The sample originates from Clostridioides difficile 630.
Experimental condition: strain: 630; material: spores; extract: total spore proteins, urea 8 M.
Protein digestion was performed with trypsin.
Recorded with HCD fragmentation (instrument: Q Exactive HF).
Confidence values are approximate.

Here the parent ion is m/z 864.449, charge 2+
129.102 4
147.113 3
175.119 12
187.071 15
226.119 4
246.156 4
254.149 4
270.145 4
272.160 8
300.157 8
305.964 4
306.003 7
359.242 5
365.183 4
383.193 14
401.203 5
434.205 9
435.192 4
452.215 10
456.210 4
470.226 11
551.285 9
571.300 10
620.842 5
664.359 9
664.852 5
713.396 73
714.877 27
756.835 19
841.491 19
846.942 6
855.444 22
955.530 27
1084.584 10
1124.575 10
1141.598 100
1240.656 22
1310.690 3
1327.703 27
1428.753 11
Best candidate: EGITSVGENKPQELAR
How sure: confident
PTMs: none
Elemental formula: C72H122N22O27
Monoisotopic mass: 1726.8850 Da
Bonds covered: 12 of 15
From protein: Pyridoxal phosphate homeostasis protein (CD630_26230, Q182V8)
Location: 52-67
Neutral mass: 1726.883 Da
Peak assignments: {"y1": 175.119, "y2": 246.156, "y3": 359.242, "y6": 713.396, "y7": 841.491, "y8": 955.530, "y9": 1084.584, "y10": 1141.598, "y10++": 571.300, "y11": 1240.656, "y11++": 620.842, "y12": 1327.703, "y12++": 664.359, "y13": 1428.753, "y13++": 714.877, "b2": 187.071, "b3": 300.157, "b4": 401.203, "y10-NH3": 1124.575, "y12-NH3": 1310.690, "b4-H2O": 383.193, "b5-H2O": 470.226, "a3": 272.160, "precursor-H2O++": 855.444, "int PQ": 226.119}